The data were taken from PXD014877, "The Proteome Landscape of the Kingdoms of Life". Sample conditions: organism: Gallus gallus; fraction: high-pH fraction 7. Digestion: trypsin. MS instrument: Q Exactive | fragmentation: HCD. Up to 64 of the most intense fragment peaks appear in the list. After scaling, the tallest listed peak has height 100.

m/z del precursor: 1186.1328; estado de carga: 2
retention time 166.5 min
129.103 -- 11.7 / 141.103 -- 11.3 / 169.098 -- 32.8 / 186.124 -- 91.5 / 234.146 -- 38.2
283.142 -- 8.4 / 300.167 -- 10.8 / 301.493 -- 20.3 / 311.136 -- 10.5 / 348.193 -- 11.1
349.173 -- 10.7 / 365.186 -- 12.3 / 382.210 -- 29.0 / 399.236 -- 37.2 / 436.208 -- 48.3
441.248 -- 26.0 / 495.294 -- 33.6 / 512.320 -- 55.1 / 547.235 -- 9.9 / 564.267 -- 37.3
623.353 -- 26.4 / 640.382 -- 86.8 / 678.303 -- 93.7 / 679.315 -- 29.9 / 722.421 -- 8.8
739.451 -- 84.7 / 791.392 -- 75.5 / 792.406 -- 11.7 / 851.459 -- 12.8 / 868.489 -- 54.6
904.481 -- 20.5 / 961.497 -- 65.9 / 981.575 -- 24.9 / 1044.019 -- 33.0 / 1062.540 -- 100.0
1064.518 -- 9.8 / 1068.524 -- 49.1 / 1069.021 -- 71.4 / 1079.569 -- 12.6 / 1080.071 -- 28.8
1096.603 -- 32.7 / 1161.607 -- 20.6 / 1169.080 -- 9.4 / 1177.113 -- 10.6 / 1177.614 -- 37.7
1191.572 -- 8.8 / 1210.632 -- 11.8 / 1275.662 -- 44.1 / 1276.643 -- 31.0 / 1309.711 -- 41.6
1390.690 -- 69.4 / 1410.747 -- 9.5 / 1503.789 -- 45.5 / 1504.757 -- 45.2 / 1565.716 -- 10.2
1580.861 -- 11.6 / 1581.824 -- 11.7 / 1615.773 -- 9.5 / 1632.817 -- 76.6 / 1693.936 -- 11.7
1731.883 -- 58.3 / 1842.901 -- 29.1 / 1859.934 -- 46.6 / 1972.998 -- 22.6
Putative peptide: [+57.0215]-VNKLQVELDNVTGLLNQSDSK
Probability: 35%
Alternatives: VNK[+57.0215]LQVELDNVTGLLNQSDSK 35%; none of these 30%
Peaks accounted for (first sequence):
| m/z | ion |
|---|---|
| 1062.54 | y10 |
| 678.30 | y6 |
| 640.38 | b5 |
| 739.45 | b6 |
| 1632.82 | y15 |
| 791.39 | y7 |
| 1390.69 | y13 |
| 961.50 | y9 |
| 1731.88 | y16 |
| 512.32 | b4 |
| 868.49 | b7 |
| 436.21 | y4 |
| 1859.93 | y17 |
| 1503.79 | y14 |
| 1275.66 | y12 |
| 1309.71 | b11 |
| 234.15 | y2 |
| 1177.61 | precursor-NH3++ |
| 564.27 | y5 |
| 399.24 | b3 |
| 495.29 | b4-NH3 |
| 1096.60 | b9 |
| 1842.90 | y17-NH3 |
| 382.21 | b3-NH3 |
| 623.35 | b5-NH3 |
| 981.58 | b8 |
| 1973.00 | y18 |
| 1161.61 | y11 |
| 904.48 | y8 |
| 851.46 | b7-NH3 |
| 1079.57 | b9-NH3 |
| 1210.63 | b10 |
| 129.10 | a1 |
| 1693.94 | b15 |
| 1580.86 | b14 |
| 349.17 | y3 |
| 1177.11 | precursor-H2O++ |
| 547.24 | y5-NH3 |
| 1615.77 | y15-NH3 |
| 1410.75 | b12 |
| 722.42 | b6-NH3 |